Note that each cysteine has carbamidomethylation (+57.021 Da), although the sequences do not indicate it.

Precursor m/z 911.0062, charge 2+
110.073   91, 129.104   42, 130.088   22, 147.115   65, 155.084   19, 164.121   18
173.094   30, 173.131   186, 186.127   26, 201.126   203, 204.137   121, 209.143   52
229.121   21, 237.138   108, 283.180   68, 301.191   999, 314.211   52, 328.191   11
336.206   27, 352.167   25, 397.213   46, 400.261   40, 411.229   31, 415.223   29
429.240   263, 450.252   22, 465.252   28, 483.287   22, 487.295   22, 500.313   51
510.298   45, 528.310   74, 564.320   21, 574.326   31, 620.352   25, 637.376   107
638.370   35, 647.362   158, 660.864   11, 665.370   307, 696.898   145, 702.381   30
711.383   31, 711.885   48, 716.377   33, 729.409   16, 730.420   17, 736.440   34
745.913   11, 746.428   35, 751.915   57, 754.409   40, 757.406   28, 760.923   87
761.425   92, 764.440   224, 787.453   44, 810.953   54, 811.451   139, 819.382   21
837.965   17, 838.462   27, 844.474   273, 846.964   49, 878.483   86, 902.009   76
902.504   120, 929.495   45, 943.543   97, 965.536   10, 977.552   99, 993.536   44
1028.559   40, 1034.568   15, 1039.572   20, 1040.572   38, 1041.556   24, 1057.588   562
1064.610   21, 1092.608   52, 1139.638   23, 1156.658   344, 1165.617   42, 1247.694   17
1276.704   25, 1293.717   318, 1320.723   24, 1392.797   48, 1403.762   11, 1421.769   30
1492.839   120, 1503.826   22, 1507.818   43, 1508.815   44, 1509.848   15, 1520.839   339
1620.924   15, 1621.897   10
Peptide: SILDVHVNVGGRSSVPGK
Confidence in the match: 0.99
Runners-up: -
Molecular formula: C78H133N25O25
Precursor error: +4.1 ppm
Matched intensity: 88%
Bond coverage: 15 of 17
From protein: Tyrosine aminotransferase (TAT, P17735)
Taxon: Homo sapiens
Order taken from the database: S1-I2, G11-R12
Fragment matches: y1 (147.115), y2 (204.137), y3 (301.191), y4 (400.261), y5 (487.295), y6 (574.326), y8 (787.453), y9 (844.474), y10 (943.543), y11 (1057.588), y12 (1156.658), y13 (1293.717), y13²⁺ (647.362), y14 (1392.797), y14²⁺ (696.898), y15 (1507.818), y15²⁺ (754.409), y16²⁺ (810.953), b2 (201.126), b3 (314.211), b4 (429.240), b5 (528.310), b6 (665.370), b7 (764.440), b8 (878.483), b9 (977.552), b10 (1034.568), b12 (1247.694), b14 (1421.769), b14²⁺ (711.383), b15 (1520.839), b15²⁺ (760.923), b17²⁺ (837.965), y1-H2O (129.104), y1-NH3 (130.088), y2-H2O (186.127), y3-H2O (283.180), y11-H2O (1039.572), y12-NH3 (1139.638), b4-H2O (411.229), b5-H2O (510.298), b7-H2O (746.428), b14-H2O (1403.762), b14-H2O²⁺ (702.381), b15-H2O²⁺ (751.915), a2 (173.131), a5 (500.313), a6 (637.376), a7 (736.440), a15 (1492.839), p-H2O²⁺ (902.009), p-NH3²⁺ (902.504), int(PG) (155.084), int(VH-CO) (209.143), int(LD) (229.121), int(VH) (237.138), int(LDV) (328.191), int(VHV) (336.206), int(DVH) (352.167), int(VHVN) (450.252), int(LDVH) (465.252), imm(H) (110.073), b14²⁺ M+1 (711.885), b15²⁺ M+1 (761.425), b17²⁺ M+1 (838.462), y15 M+1 (1508.815)

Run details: In terms of species, the sample is from Homo sapiens. Fragmented using HCD.